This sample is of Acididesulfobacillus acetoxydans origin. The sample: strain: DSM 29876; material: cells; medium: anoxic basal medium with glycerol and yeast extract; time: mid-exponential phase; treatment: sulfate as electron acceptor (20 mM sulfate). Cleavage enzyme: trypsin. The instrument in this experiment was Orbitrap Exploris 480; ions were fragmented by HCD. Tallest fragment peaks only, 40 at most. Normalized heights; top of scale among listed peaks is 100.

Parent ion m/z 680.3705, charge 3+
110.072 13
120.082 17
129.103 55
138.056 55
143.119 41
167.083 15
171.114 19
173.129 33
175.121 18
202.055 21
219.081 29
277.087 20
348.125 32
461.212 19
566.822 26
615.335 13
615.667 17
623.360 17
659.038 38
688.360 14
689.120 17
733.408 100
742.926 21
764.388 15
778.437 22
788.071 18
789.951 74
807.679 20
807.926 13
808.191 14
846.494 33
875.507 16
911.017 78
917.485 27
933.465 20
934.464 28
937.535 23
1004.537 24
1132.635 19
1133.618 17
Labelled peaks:
y1 175.121
y8 875.507
y9 1004.537
y10 1132.635
y10 2+ 566.822
y11 2+ 623.360
y13 2+ 733.408
y14 2+ 789.951
y15 2+ 846.494
y16 2+ 911.017
b2 219.081
b3 348.125
b4 461.212
precursor-CH4SO 3+ 659.038
internal IG-CO 143.119
internal IG 171.114
internal M[Oxidation]E 277.087
Interpretation: AM[Oxidation]ELIGYLKEDSSKLVAR [99%]
PTMs: oxidation on M2 | Formula: C89H151N23O29S | Intensity explained: 54% | Organism: Acididesulfobacillus acetoxydans | Neutral mass: 2038.090 Da | Stretches of unproven order: A1-M2, G6-Y7, D11-A17